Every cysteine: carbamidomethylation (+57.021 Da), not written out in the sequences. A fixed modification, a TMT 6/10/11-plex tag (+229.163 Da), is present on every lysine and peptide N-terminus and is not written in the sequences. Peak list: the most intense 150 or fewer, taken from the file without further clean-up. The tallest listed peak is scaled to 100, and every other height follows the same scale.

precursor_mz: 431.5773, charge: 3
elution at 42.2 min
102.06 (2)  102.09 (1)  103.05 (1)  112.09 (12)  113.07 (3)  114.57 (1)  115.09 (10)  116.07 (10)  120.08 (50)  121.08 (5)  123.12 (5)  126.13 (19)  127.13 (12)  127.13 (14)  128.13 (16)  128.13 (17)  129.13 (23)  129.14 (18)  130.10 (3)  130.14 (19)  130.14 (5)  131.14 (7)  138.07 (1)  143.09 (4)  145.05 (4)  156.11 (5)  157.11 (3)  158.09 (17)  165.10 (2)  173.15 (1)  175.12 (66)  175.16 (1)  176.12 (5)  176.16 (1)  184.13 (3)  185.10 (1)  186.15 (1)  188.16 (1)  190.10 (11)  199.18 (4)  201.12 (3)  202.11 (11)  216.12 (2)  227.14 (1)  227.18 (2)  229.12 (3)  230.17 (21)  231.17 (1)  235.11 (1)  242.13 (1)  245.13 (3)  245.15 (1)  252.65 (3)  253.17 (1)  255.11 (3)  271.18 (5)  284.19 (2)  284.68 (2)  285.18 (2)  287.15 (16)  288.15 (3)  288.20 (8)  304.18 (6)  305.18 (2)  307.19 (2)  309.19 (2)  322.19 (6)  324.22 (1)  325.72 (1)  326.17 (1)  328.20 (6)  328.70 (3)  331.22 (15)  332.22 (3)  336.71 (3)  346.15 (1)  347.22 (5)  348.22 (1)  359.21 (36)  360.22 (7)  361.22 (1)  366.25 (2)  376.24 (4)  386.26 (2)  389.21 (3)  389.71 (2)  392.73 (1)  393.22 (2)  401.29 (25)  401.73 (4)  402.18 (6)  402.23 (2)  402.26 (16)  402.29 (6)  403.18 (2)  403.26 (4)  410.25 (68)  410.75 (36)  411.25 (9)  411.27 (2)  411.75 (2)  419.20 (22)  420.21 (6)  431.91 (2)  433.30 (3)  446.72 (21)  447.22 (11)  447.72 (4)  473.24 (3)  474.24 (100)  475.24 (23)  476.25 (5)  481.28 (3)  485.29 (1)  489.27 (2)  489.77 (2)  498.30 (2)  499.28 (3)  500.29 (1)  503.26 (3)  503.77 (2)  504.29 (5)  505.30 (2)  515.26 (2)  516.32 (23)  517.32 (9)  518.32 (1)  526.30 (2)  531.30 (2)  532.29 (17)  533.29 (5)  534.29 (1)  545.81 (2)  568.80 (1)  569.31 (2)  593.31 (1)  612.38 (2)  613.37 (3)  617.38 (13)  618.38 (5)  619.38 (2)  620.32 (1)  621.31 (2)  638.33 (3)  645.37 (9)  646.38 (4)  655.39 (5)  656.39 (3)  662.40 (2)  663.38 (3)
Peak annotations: y1 175.12 | y2 288.20 | y3 401.29 | y4 516.32 | y5 2+ 336.71 | y6 2+ 410.25 | b1 359.21 | b2 474.24 | b3 621.31 | b4 2+ 389.21 | b5 2+ 446.72 | b6 2+ 503.26 | y1-H2O 157.11 | y1-NH3 158.09 | y2-NH3 271.18 | y4-H2O 498.30 | y4-NH3 499.28 | y5-NH3 655.39 | y5-NH3 2+ 328.20 | y6-NH3 2+ 401.73 | a1 331.22 | a3 593.31 | int(LI-CO) 199.18 | int(DL-CO) 201.12 | int(LI) 227.18 | int(DL) 229.12 | int(FR) 304.18 | int(DFR) 419.20 | int(FRDL) 532.29 | immonium E 102.06 | immonium R-NH3 112.09 | immonium F 120.08 | cleaved tag 230.17 | tag reporter 126.13 | tag reporter 127.13 | tag reporter 127.13 | tag reporter 128.13 | tag reporter 128.13 | tag reporter 129.13 | tag reporter 129.14 | tag reporter 130.14 | tag reporter 130.14 | tag reporter 131.14 | immonium F M+1 121.08 | y1 M+1 176.12 | cleaved tag M+1 231.17 | int(FR) M+1 305.18 | y5-NH3 2+ M+1 328.70 | a1 M+1 332.22 | b1 M+1 360.22 | b1 M+2 361.22 | b4 2+ M+1 389.71 | y6-NH3 2+ M+1 402.23 | y6 2+ M+1 410.75 | y6 2+ M+2 411.25 | y6 2+ M+3 411.75 | int(DFR) M+1 420.21 | b5 2+ M+1 447.22 | b5 2+ M+2 447.72 | b2 M+1 475.24 | b2 M+2 476.25 | y4-NH3 M+1 500.29 | b6 2+ M+1 503.77 | y4 M+1 517.32 | y4 M+2 518.32 | int(FRDL) M+1 533.29 | int(FRDL) M+2 534.29 | y5-NH3 M+1 656.39
Suggested sequence: EDFRDLIR [99%]
Modifications: only the fixed ones
Molecular formula: C54[13C]4H94N15[15N]O17
Precursor mass error: +1.0 ppm
Cleavages seen: 7 of 7
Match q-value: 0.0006
Protein: NEDD8-activating enzyme E1 regulatory subunit (Nae1, Q8VBW6)
Location: 241-248
Protein's organism: Mus musculus
Measured neutral mass: 1291.710 Da

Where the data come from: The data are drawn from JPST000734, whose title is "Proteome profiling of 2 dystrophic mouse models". Sample source (organism): Mus musculus. Conditions of this sample: strain: C57BL/6 background; material: tibialis anterior muscle; health: mixed: healthy and Duchenne muscular dystrophy models; time: 16 weeks of age; multiplexed genotypes: wild type, mdx, mdx52 (3 mice each); fraction: IEF fraction 44. The protein sample was treated with trypsin for digestion. Spectra were recorded on Q Exactive using HCD fragmentation.